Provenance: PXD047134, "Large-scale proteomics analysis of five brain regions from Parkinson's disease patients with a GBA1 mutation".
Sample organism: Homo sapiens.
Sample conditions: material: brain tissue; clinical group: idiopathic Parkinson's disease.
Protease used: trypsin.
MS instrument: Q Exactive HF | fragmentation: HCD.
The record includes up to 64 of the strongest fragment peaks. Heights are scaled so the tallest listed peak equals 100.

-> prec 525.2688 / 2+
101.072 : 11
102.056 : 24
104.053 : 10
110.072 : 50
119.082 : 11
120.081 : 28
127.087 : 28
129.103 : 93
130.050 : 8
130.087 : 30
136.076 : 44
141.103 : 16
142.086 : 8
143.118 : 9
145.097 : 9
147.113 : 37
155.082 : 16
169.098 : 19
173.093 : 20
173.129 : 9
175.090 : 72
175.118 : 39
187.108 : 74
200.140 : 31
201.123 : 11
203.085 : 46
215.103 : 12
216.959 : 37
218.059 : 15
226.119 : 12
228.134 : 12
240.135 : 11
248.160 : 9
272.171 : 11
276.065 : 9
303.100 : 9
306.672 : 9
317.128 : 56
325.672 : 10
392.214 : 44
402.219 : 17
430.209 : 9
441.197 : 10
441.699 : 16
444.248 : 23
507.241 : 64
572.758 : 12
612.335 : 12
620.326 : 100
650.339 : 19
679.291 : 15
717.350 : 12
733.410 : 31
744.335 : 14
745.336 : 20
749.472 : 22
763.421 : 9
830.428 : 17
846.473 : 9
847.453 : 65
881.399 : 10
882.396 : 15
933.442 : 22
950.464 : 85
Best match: VCNLIDSGTK, firm, 99%
Molecular formula: C43H76N12O16S
Monoisotopic mass: 1048.5223 Da
Precursor error: +0.7 ppm
Bonds covered: 8 of 9
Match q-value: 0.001
Source protein: Methylmalonate-semialdehyde/malonate-semialdehyde dehydrogenase [acylating], mitochondrial (ALDH6A1, Q02252)
Position in protein: 367-376
Neutral mass: 1048.523 Da
Labelled peaks: 129.103 [y1-H2O], 130.087 [y1-NH3], 147.113 [y1], 175.090 [a2], 200.140 [internal NL-CO], 203.085 [b2], 218.059 [internal CN], 228.134 [internal NL], 248.160 [y2], 317.128 [b3], 392.214 [y4], 402.219 [a4], 430.209 [b4], 507.241 [y5], 620.326 [y6], 733.410 [y7], 830.428 [y8-NH3], 847.453 [y8], 933.442 [y9-NH3], 950.464 [y9]